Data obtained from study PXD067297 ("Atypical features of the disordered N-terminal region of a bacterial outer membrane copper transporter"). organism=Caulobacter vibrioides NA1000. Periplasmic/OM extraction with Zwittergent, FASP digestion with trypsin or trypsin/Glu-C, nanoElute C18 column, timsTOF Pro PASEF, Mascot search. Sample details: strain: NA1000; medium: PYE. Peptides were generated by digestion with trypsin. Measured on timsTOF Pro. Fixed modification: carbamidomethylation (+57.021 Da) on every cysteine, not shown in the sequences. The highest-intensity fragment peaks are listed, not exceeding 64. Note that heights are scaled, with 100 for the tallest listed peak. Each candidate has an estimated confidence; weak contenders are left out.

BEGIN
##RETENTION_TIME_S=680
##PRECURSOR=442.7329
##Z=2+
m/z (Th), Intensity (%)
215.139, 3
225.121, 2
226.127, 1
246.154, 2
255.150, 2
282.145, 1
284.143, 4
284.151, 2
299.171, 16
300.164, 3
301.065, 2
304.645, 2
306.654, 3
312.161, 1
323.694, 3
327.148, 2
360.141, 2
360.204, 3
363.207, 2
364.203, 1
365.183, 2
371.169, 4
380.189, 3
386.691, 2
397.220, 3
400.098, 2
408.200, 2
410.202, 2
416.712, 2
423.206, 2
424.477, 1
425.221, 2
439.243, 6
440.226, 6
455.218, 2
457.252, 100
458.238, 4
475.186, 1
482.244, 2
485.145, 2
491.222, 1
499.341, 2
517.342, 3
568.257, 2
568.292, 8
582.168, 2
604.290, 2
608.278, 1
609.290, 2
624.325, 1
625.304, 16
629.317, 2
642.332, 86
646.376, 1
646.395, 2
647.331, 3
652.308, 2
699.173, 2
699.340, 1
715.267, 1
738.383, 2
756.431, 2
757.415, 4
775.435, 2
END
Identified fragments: 246.154 [y2], 360.204 [y3], 457.252 [y4], 642.332 [y6], 439.243 [y4-H2O], 440.226 [y4-NH3], 568.292 [y5-NH3], 625.304 [y6-NH3], 738.383 [y7-NH3], 225.121 [b2-H2O], 282.145 [b3-H2O], 410.202 [b4-H2O], 215.139 [a2], 299.171 [internal LGQ]
Hits: {"ELGQPNAR": 0.99}
PTMs: none
Precursor mass error: +0.1 ppm
Intensity explained: 71%
Cleavages seen: 4 of 7
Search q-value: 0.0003
Source protein: Lipoprotein (CCNA_03168, A0A0H3CE45)
Neutral mass: 883.451 Da
Residues whose order the peaks leave open: E1-L2, G3-Q4, A7-R8